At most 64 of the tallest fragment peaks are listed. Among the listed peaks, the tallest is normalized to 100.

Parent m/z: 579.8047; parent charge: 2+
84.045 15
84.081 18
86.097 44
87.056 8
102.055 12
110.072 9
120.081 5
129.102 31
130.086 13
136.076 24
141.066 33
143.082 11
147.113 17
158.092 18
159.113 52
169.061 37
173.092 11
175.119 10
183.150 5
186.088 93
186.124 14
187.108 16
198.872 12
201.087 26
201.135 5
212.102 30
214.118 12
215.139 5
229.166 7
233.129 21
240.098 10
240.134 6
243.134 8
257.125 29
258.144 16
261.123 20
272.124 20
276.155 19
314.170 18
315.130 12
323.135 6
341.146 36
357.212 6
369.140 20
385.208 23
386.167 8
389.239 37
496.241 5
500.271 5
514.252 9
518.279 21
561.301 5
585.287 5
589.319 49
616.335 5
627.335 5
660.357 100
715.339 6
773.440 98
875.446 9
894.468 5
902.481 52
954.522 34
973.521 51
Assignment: ANAELAAELEK [99%]
Molecular formula: C49H83N13O19
Theoretical neutral mass: 1157.5928 Da
Precursor error: +1.8 ppm
Explained intensity: 70%
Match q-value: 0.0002
Protein match: FFD domain-containing protein (A0A5K4F8M9)
Residues: 327-337
Precursor neutral mass: 1157.595 Da
Labelled peaks:
| m/z | ion |
|---|---|
| 84.045 | immonium E-H2O |
| 84.081 | immonium K-NH3 |
| 86.097 | immonium L/I |
| 87.056 | immonium N |
| 102.055 | immonium E |
| 129.102 | y1-H2O |
| 130.086 | y1-NH3 |
| 143.082 | AA internal |
| 147.113 | y1 |
| 158.092 | a2 |
| 169.061 | b2-NH3 |
| 173.092 | AE-CO internal |
| 186.088 | b2 |
| 201.087 | AE internal |
| 215.139 | EL-CO internal |
| 240.098 | b3-NH3 |
| 243.134 | EL internal |
| 257.125 | b3 |
| 258.144 | y2-H2O |
| 272.124 | AAE internal |
| 276.155 | y2 |
| 314.170 | AEL internal |
| 315.130 | NAE internal |
| 369.140 | b4-NH3 |
| 385.208 | AELA internal |
| 386.167 | b4 |
| 389.239 | y3 |
| 500.271 | y4-H2O |
| 518.279 | y4 |
| 589.319 | y5 |
| 660.357 | y6 |
| 773.440 | y7 |
| 902.481 | y8 |
| 973.521 | y9 |

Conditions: The analysed material came from Schistosoma mansoni. Conditions of this sample: material: esophageal fragment; time: adult, 45 days after mouse infection. Digestion of the proteins employed trypsin.